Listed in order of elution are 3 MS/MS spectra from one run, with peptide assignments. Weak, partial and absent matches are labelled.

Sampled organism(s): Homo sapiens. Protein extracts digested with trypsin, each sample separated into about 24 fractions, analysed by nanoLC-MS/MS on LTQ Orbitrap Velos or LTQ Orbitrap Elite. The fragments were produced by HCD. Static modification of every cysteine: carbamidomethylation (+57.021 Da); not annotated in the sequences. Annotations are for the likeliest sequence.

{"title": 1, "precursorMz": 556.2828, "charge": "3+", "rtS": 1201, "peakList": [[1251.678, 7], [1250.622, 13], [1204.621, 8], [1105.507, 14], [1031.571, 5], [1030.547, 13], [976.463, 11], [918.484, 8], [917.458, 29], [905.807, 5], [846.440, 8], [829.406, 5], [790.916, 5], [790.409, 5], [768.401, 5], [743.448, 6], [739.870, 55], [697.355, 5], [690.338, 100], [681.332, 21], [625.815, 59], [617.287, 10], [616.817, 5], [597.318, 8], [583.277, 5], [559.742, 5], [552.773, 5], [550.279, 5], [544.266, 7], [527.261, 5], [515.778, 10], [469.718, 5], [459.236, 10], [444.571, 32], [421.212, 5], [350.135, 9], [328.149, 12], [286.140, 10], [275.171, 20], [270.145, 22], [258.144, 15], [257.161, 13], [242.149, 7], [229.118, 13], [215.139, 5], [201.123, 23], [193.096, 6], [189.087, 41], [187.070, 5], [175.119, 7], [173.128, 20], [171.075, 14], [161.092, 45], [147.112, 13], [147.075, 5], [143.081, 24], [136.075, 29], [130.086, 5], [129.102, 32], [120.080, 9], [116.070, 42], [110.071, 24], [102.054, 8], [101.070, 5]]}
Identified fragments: imm(Q) at 101.07 | imm(E) at 102.05 | imm(H) at 110.07 | y1-H2O at 129.10 | y1-NH3 at 130.09 | imm(Y) at 136.08 | y1 at 147.11 | a2 at 161.09 | b2-H2O at 171.08 | internal TV-CO at 173.13 | internal EG at 187.07 | b2 at 189.09 | internal TV at 201.12 | internal VE at 229.12 | y2-H2O at 257.16 | y2-NH3 at 258.14 | b3-H2O at 270.15 | y2 at 275.17 | internal VEG at 286.14 | internal EGY at 350.14 | y7²⁺ at 459.24 | y8²⁺ at 515.78 | y4 at 527.26 | precursor-H2O³⁺ at 550.28 | y9²⁺ at 597.32 | y10-H2O²⁺ at 616.82 | y10²⁺ at 625.82 | y11-H2O²⁺ at 681.33 | y11²⁺ at 690.34 | y12²⁺ at 739.87 | y13²⁺ at 790.41 | y13²⁺ M+1 at 790.92 | y6-NH3 at 829.41 | y7 at 917.46 | y8 at 1030.55 | y10 at 1250.62
Best candidate: STVEGYIAYRHDQK
Conf.: 90%
Close rivals: none close
PTMs: none; Precursor mass error: +9.3 ppm; Order not shown by the fragments: A8-R10, H11-D12

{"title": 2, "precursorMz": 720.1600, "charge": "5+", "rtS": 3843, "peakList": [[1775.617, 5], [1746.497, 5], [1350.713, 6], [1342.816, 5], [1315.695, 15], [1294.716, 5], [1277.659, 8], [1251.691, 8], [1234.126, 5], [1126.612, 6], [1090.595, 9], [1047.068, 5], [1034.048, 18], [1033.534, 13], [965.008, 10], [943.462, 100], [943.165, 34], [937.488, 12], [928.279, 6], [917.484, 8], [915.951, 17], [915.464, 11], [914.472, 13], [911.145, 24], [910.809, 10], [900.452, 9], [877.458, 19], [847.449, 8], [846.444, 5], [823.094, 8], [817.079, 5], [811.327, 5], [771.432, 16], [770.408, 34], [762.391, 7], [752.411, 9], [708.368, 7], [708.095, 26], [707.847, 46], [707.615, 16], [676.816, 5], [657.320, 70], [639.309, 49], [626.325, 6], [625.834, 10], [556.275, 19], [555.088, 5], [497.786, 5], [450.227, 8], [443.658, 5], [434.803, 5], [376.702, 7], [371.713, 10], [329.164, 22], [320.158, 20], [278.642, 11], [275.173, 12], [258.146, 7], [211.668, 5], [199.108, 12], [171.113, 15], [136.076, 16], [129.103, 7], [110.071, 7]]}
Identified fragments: imm(H) at 110.07 | y1-H2O at 129.10 | imm(Y) at 136.08 | y2-NH3 at 258.15 | y2 at 275.17 | b5²⁺ at 278.64 | b6-H2O²⁺ at 320.16 | b6²⁺ at 329.16 | b7-H2O²⁺ at 376.70 | y7-H2O²⁺ at 450.23 | b5 at 556.28 | b6-H2O at 639.31 | b6 at 657.32 | b7 at 770.41
Best candidate: KDSPQTIPTYTDALHVYSTVEGYIAYRHDQK
Conf.: 60%
Close rivals: none close

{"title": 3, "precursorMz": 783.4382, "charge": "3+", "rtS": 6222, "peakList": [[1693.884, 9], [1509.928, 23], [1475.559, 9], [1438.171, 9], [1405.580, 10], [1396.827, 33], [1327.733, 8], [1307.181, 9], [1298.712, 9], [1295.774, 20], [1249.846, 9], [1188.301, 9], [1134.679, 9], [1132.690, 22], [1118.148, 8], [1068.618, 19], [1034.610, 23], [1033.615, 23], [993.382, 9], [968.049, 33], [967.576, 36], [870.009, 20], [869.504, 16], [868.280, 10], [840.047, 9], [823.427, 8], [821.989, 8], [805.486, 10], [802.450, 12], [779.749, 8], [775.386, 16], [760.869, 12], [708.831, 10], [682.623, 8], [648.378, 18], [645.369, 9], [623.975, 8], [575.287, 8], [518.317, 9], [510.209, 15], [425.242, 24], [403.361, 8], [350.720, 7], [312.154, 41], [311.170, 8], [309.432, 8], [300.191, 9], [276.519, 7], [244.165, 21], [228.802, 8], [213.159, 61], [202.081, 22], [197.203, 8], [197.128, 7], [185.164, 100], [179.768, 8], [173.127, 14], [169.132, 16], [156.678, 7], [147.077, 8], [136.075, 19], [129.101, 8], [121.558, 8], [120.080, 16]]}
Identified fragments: imm(F) at 120.08 | y1-H2O at 129.10 | imm(Y) at 136.08 | a2 at 185.16 | b2 at 213.16 | y2 at 244.17 | b3 at 300.19 | internal NPV at 311.17 | internal PVD at 312.15 | internal PVDI at 425.24 | y6 at 648.38
Best candidate: IVSNPVDILTYVAWKISGFPK with an M+1 precursor
Conf.: 40%
Close rivals: IVSN(deam)PVDILTYVAWKISGFPK 20%
Either deamidation, or the instrument picked a heavier isotope.